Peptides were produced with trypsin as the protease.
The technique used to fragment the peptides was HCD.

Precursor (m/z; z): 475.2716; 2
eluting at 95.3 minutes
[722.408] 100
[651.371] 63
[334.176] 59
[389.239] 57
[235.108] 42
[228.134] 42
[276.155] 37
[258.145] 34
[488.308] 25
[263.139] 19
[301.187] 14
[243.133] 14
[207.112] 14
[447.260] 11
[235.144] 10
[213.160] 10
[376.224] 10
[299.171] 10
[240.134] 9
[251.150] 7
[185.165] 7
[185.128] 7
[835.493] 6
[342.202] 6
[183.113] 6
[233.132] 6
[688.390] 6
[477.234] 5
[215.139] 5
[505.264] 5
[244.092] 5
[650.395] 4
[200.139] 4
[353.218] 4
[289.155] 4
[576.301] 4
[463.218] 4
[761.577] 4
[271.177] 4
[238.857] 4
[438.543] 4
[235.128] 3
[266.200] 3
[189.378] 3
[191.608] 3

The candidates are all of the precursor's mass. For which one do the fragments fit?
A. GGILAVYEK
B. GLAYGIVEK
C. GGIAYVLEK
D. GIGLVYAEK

(C)

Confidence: high
Assigned peaks: [(276.16, "y2"), (389.24, "y3"), (488.31, "y4"), (651.37, "y5"), (722.41, "y6"), (835.49, "y7"), (228.13, "b3"), (299.17, "b4"), (258.15, "y2-H2O"), (200.14, "a3"), (271.18, "a4"), (185.13, "internal IA"), (185.17, "internal VL-CO"), (207.11, "internal AY-CO"), (213.16, "internal VL"), (215.14, "internal LE-CO"), (235.11, "internal AY"), (235.14, "internal YV-CO"), (243.13, "internal LE"), (263.14, "internal YV"), (334.18, "internal AYV"), (342.20, "internal VLE"), (376.22, "internal YVL"), (447.26, "internal IAYV"), (505.26, "internal YVLE")]